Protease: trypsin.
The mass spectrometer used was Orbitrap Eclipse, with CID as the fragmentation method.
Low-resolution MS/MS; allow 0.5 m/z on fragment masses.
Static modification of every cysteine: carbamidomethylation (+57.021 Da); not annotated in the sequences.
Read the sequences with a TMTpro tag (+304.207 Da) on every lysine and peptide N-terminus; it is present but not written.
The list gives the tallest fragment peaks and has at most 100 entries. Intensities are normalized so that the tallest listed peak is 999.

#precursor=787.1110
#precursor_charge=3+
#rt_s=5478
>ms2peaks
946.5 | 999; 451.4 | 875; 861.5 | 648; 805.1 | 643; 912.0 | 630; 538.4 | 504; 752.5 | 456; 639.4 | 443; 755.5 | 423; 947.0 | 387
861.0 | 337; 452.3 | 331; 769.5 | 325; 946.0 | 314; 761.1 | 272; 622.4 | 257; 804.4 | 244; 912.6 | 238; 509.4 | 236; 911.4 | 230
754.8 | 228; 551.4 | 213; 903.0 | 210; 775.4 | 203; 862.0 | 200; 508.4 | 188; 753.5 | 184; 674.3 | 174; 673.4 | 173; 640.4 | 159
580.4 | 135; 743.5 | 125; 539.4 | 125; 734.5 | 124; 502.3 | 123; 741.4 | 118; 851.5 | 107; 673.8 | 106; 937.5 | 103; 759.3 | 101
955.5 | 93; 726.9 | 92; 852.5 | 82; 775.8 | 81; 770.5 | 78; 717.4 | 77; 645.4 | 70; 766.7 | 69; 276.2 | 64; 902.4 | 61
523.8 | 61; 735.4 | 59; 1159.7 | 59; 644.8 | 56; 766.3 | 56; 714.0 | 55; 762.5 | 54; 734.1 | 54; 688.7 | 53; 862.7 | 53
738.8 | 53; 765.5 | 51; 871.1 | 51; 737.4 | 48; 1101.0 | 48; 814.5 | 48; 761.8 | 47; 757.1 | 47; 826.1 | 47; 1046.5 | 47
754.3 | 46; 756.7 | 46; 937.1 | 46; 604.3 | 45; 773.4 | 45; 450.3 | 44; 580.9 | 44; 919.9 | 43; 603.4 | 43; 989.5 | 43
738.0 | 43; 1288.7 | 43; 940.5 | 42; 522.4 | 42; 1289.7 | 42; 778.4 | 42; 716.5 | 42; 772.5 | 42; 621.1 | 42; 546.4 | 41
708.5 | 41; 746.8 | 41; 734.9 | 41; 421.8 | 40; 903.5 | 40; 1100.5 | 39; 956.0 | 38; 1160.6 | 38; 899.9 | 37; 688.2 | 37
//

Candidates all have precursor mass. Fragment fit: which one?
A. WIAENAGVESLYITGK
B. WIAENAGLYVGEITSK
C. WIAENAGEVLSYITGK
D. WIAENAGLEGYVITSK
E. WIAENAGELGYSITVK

D = WIAENAGLEGYVITSK.

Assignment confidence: 0.99
Fragment matches:
451.4	y1
452.3	y1 isotope
538.4	y2
539.4	y2 isotope
580.4	b8++
604.3	b2
622.4	y3-NH3
639.4	y3
640.4	y3 isotope
644.8	b9++
673.4	b10++
734.5	y4-H2O
752.5	y4
753.5	y4 isotope
754.8	b11++
778.4	y12++
804.4	b4 or b12++
851.5	y5
861.0	b13++
912.0	b14++
946.0	b15-H2O++
955.5	b15++
989.5	b6
1046.5	b7
1159.7	b8
1160.6	b8 isotope
1288.7	b9
1289.7	b9 isotope